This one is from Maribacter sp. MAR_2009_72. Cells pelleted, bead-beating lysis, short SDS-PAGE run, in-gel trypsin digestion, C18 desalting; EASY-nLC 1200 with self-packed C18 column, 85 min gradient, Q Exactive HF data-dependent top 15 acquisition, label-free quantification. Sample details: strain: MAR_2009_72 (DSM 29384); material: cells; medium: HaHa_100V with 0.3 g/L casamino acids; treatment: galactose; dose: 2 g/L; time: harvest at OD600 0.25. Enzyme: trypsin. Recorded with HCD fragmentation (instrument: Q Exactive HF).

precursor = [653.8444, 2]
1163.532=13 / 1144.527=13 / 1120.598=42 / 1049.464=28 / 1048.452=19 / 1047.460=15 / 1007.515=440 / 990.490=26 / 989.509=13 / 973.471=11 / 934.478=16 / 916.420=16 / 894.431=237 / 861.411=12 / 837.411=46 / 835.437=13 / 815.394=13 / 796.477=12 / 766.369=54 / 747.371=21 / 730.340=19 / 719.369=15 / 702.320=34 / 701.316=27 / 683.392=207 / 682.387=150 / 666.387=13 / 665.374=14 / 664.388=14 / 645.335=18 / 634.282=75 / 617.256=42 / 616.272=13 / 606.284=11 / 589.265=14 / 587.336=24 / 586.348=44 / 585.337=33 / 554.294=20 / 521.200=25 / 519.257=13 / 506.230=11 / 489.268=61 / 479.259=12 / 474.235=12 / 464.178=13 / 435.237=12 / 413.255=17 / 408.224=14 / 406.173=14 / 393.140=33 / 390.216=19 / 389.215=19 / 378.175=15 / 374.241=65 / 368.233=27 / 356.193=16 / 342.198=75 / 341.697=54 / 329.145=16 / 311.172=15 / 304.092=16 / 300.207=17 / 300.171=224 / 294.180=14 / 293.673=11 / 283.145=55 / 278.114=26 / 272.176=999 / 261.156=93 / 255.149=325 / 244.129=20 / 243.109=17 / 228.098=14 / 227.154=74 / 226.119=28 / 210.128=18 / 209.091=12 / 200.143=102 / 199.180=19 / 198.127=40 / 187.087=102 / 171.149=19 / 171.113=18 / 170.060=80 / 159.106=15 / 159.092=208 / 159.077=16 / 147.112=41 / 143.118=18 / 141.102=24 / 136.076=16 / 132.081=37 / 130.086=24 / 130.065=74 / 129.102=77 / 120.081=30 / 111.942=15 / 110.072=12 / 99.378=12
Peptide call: WILGANYDINK, 99%
PTMs: none; Elemental formula: C61H91N15O17; Monoisotopic mass: 1305.6717 Da; Precursor mass error: +1.9 ppm; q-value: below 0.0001; Neutral mass: 1305.674 Da
Peak annotations:
129.102: y(1)-H2O
130.086: y(1)-NH3
136.076: imm(Y)
143.118: internal LG-CO
147.112: y(1)
159.092: imm(W)
171.113: internal LG
243.109: internal GAN
244.129: y(2)-NH3
261.156: y(2)
272.176: a(2)
278.114: internal NY
300.171: b(2)
356.193: internal LGAN
374.241: y(3)
393.140: internal NYD
406.173: internal GANY
413.255: b(3)
464.178: internal ANYD
489.268: y(4)
645.335: prec-NH3 2+
766.369: y(6)
837.411: y(7)
894.431: y(8)
916.420: b(8)-NH3
989.509: y(9)-H2O
990.490: y(9)-NH3
1007.515: y(9)
1120.598: y(10)
Apparently also in the isolation window: TGSTPGSSGISDLLPPVNAGK (3+, m/z 652.34): b(2) 159.077, y(4) 389.215, y(6) 585.337, y(7) 682.387, b(12) 1047.460